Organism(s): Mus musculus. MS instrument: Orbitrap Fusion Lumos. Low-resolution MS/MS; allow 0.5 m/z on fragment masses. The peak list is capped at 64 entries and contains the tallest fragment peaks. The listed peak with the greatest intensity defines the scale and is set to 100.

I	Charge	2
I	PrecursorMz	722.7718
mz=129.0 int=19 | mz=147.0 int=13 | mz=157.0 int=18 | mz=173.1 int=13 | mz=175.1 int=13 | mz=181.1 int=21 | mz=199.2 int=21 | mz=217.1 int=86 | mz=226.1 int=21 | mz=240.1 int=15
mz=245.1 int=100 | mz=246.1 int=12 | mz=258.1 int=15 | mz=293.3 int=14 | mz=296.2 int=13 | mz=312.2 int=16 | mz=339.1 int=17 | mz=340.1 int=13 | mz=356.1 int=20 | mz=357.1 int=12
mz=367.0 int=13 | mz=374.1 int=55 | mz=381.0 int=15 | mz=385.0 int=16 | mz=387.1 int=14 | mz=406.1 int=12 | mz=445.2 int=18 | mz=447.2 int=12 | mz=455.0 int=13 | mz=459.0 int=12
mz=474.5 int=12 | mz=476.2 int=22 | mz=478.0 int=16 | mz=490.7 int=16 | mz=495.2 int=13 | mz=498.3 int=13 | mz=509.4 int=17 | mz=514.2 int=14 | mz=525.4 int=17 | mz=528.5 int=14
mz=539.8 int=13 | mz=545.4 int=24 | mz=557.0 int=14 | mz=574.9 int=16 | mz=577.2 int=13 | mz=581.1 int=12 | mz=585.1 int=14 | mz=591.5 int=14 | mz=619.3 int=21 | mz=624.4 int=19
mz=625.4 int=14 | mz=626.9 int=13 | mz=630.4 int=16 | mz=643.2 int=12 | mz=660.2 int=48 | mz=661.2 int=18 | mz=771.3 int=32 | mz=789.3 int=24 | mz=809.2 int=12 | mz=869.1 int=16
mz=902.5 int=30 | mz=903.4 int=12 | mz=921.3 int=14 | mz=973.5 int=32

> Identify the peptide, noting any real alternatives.
DEEALEDS(ph)AEEK
Estimated probability: 99%

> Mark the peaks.
147.0 y1, 476.2 y4, 643.2 y5, 245.1 b2, 374.1 b3, 445.2 b4, 129.0 y1-H2O, 545.4 y5-H3PO4, 660.2 y6-H3PO4, 789.3 y7-H3PO4, 902.5 y8-H3PO4, 973.5 y9-H3PO4, 356.1 b3-H2O, 217.1 a2, 661.2 y6-H3PO4 isotope, 903.4 y8-H3PO4 isotope

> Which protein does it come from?
Caveolae-associated protein 2 (Cavin2, Q63918), residues 211 to 222.

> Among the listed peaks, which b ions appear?
b2, b3 and b4.

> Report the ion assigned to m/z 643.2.
At m/z 643.2: y5, corresponding to the last 5 residues (SAEEK), charge 1+.

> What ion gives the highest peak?
Peak m/z 245.1 -> b2: the first 2 residues (DE), charge 1+.